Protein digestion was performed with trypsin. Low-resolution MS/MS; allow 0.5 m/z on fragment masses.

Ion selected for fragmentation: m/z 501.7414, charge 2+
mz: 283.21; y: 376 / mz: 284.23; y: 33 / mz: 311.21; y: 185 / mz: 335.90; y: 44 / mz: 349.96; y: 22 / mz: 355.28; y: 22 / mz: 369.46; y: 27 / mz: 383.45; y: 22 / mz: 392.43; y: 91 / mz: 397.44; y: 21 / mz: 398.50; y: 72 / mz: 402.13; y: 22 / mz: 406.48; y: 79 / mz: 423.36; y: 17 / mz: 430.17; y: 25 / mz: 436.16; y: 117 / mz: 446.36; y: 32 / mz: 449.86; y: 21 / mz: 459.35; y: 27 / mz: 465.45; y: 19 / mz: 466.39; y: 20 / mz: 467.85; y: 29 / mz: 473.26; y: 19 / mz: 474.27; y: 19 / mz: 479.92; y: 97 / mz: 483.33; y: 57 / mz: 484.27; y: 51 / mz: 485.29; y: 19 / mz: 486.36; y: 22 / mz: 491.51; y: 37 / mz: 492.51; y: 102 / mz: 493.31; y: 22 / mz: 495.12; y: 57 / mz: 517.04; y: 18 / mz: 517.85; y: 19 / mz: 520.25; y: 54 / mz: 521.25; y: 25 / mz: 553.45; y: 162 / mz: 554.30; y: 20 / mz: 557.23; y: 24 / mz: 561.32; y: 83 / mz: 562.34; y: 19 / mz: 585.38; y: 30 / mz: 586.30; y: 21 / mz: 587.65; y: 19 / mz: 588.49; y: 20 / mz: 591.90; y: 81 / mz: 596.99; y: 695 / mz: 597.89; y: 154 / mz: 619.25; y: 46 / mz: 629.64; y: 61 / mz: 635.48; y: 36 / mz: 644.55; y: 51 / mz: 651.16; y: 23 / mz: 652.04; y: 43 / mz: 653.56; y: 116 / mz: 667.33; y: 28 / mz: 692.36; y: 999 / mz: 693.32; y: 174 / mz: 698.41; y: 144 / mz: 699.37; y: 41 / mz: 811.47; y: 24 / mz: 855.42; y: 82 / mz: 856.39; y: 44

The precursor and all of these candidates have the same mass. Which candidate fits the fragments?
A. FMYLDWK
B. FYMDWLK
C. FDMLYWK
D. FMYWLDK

The answer is B, FYMDWLK. Per candidate, the matched b and y ions number 3 for A, 6 for B, 2 for C and 3 for D.

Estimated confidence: 99%
Fragment matches: 446.36 is y3, 561.32 is y4, 692.36 is y5, 855.42 is y6, 311.21 is b2, 557.23 is b4, 283.21 is a2, 492.51 is parent-H2O(2+), 562.34 is y4 isotope, 693.32 is y5 isotope